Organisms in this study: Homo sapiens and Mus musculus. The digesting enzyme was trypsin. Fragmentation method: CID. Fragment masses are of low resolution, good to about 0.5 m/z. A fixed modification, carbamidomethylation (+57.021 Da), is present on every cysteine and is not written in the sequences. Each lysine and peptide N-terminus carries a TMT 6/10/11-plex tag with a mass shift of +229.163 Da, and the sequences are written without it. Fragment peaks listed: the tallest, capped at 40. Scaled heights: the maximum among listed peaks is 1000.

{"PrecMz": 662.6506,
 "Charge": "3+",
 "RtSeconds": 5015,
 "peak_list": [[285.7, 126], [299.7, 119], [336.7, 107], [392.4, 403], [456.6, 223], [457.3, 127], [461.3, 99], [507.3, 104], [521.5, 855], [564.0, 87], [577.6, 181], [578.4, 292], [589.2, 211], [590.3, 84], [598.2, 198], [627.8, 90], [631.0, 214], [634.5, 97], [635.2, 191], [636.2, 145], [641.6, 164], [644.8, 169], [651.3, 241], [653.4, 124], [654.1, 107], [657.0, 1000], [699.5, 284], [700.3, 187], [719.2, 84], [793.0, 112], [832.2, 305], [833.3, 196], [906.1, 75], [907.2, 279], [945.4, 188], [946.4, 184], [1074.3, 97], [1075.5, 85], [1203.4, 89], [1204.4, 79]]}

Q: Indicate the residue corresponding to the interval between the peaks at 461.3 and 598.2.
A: gap=136.9; residue=histidine (H); residue mass=137.1

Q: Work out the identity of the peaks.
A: 521.5 [b7 2+] | 392.4 [b5 2+] | 832.2 [y6] | 699.5 [b10 2+] | 456.6 [b6 2+] | 589.2 [y4] | 598.2 [b3] | 833.3 [y6 iso1] | 635.2 [b9 2+] | 945.4 [y7] | 577.6 [b8 2+] | 299.7 [b3 2+] | 461.3 [b2] | 1074.3 [y8] | 1203.4 [y9] | 590.3 [y4 iso1] | 1204.4 [y9 iso1] | 906.1 [b13 2+]

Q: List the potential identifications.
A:
#1 CAHGQEELNEWLDR (99%)

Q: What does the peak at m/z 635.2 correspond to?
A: m/z 635.2 = b9 2+; the first 9 residues (CAHGQEELN), charge 2+.

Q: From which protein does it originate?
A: Zinc finger CCCH domain-containing protein 7B (ZC3H7B, Q9UGR2, Homo sapiens), residues 909 to 922; it is shared, with other genes numbering 1.